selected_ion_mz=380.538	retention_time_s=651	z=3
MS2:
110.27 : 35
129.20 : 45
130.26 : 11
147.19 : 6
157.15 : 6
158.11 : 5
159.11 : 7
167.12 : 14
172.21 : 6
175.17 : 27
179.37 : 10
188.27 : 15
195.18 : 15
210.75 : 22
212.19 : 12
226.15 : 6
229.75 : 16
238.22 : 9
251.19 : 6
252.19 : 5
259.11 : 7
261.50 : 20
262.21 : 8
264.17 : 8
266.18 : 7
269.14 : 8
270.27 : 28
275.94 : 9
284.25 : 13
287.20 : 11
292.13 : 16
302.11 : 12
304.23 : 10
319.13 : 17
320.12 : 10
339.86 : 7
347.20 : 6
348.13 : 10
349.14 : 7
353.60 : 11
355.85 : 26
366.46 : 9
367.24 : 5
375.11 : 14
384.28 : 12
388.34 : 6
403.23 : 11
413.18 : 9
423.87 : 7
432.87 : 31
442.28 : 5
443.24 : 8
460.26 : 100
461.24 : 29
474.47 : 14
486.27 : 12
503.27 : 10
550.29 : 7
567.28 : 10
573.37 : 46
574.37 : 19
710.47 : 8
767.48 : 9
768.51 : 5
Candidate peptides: {"KM[+15.9949]PGHLGVER": "99%"}
Mods: oxidation on M2
Molecular formula: C48H82N16O14S
Calculated monoisotopic mass: 1138.5917 Da
Matched intensity: 50%
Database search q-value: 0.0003
Protein match: Large ribosomal subunit protein uL3 (rplC, A9W4Q1)
Explained peaks: imm(H) at 110.27 | y1-H2O at 157.15 | y1 at 175.17 | b2-NH3 at 259.11 | b5^2 at 284.25 | y5^2 or y2-NH3 at 287.20 | y2 at 304.23 | y6^2 at 355.85 | y7^2 at 384.28 | y3 at 403.23 | b4-NH3 at 413.18 | y8^2 at 432.87 | y4-H2O at 442.28 | y4-NH3 at 443.24 | y4 at 460.26 | y4 iso1 at 461.24 | b9-H2O^2 at 474.47 | b5-NH3 at 550.29 | b5 at 567.28 | y5 at 573.37 | y5 iso1 at 574.37 | y6 at 710.47 | y7 at 767.48 | y7 iso1 at 768.51

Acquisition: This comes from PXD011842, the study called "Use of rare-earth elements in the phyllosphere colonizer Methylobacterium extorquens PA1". This sample is of Methylorubrum extorquens PA1 origin. Sample details: strain: PA1; material: bacterial cells. enzyme=trypsin. Recorded with HCD fragmentation (instrument: Orbitrap Fusion). Fragment masses are of low resolution, good to about 0.5 m/z.